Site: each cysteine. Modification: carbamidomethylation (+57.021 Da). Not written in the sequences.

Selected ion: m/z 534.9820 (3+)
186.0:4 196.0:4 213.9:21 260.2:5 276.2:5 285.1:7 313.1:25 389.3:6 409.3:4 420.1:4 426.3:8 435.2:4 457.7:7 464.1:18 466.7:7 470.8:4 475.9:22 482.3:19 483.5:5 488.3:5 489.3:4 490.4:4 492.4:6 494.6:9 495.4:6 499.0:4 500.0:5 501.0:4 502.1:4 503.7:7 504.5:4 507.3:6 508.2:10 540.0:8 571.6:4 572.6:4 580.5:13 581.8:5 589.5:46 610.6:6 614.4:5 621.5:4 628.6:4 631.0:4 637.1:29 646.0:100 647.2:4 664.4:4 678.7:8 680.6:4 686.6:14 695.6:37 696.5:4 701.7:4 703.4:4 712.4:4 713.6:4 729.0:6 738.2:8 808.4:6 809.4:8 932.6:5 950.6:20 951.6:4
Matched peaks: 196.0 -> b2-H2O | 213.9 -> b2 | 313.1 -> b3 | 426.3 -> b4 | 464.1 -> y13+++ or y4-H2O | 475.9 -> y9++ | 482.3 -> y4 | 507.3 -> b5-H2O | 508.2 -> b5-NH3 | 540.0 -> y10++ | 580.5 -> y11-H2O++ | 589.5 -> y11++ | 637.1 -> y12-H2O++ | 646.0 -> y12++ | 678.7 -> b13++ | 686.6 -> y13-H2O++ | 695.6 -> y13++ | 729.0 -> b14++ | 950.6 -> y9 | 951.6 -> y9 M+1
Peptide call: [+27.9949]-GQVLVKPGSVKPHTK
Confidence: medium, 75%
Precursor neutral mass: 1601.924 Da

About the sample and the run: enzyme=trypsin. Fragment tolerance: 0.5 m/z.